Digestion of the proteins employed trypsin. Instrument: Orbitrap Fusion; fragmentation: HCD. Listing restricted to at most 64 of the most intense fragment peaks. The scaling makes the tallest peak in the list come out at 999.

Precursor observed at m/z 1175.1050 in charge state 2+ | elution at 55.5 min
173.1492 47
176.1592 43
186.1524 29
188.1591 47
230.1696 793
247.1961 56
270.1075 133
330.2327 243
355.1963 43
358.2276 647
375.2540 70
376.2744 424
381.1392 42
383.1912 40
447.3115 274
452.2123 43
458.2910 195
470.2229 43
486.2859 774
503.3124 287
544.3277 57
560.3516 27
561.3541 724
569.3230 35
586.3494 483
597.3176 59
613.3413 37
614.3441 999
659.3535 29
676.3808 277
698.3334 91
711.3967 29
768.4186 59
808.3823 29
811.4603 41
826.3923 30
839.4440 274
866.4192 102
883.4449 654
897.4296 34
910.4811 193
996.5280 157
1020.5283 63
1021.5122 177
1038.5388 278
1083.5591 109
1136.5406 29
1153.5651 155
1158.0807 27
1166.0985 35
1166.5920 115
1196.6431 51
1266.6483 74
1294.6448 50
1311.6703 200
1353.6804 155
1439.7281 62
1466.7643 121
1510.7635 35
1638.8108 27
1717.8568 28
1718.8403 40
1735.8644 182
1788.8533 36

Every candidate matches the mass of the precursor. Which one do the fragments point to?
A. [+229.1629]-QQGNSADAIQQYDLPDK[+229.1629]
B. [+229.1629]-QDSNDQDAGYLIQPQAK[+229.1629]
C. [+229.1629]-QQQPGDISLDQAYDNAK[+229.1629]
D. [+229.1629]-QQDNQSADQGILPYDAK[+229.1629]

Pick C, [+229.1629]-QQQPGDISLDQAYDNAK[+229.1629]. Matched b and y ions: 3 for A, 3 for B, 26 for C and 4 for D.

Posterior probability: 99%
Assignments: 376.27 -> y1; 447.31 -> y2; 561.35 -> y3; 676.38 -> y4; 839.44 -> y5; 910.48 -> y6; 1038.54 -> y7; 1153.57 -> y8; 1266.65 -> y9; 1353.68 -> y10; 1466.76 -> y11; 1638.81 -> y13; 1735.86 -> y14; 358.23 -> b1; 486.29 -> b2; 614.34 -> b3; 711.40 -> b4; 768.42 -> b5; 883.44 -> b6; 996.53 -> b7; 1083.56 -> b8; 1196.64 -> b9; 1311.67 -> b10; 1439.73 -> b11; 1510.76 -> b12; 1788.85 -> b14; 544.33 -> y3-NH3; 659.35 -> y4-NH3; 1020.53 -> y7-H2O; 1021.51 -> y7-NH3; 1136.54 -> y8-NH3; 1717.86 -> y14-H2O; 1718.84 -> y14-NH3; 597.32 -> b3-NH3; 866.42 -> b6-NH3; 1294.64 -> b10-NH3; 330.23 -> a1; 458.29 -> a2; 586.35 -> a3; 1166.10 -> precursor-H2O++; 1166.59 -> precursor-NH3++; 270.11 -> PGD internal; 383.19 -> PGDI internal; 470.22 -> PGDIS internal; 230.17 -> tag ion